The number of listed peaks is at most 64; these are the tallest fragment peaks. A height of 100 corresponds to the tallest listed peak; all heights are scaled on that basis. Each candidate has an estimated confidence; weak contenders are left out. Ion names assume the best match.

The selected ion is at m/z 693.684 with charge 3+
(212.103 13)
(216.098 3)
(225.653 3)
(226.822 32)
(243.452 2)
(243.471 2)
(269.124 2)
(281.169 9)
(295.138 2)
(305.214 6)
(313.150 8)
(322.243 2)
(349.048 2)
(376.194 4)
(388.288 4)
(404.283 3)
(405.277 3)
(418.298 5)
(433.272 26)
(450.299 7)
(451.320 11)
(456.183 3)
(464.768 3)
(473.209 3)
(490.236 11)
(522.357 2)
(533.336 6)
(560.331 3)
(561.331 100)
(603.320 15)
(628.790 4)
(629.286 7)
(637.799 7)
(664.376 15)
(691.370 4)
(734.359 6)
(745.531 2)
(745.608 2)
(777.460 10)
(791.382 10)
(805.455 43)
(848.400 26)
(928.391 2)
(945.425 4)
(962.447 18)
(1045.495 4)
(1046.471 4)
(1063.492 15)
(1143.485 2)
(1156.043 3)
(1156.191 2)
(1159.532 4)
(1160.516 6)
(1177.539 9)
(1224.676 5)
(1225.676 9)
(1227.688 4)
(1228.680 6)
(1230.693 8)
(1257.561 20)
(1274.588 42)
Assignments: 212.103 = int. PN; 216.098 = int. NT; 295.138 = int. PNT-H2O; 305.214 = cleaved tag; 313.150 = int. PNT; 376.194 = y3; 405.277 = a1; 433.272 = b1; 473.209 = y4-NH3; 490.236 = y4; 533.336 = a2; 561.331 = b2; 603.320 = y5; 628.790 = y12-H2O++; 629.286 = y12-NH3++; 637.799 = y12++; 664.376 = a3; 734.359 = y6; 777.460 = a4; 791.382 = y7; 805.455 = b4; 848.400 = y8; 945.425 = y9-NH3; 962.447 = y9; 1046.471 = y10-NH3; 1063.492 = y10; 1159.532 = y11-H2O; 1160.516 = y11-NH3; 1177.539 = y11; 1257.561 = y12-NH3; 1274.588 = y12
Hits:
  [TMTpro]-QQMLPNTNGGMLNSNR (99%)
Theoretical neutral mass: 2078.0322 Da | Bond coverage: 12 of 15

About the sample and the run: For digestion, trypsin was used. MS instrument: Orbitrap Fusion Lumos.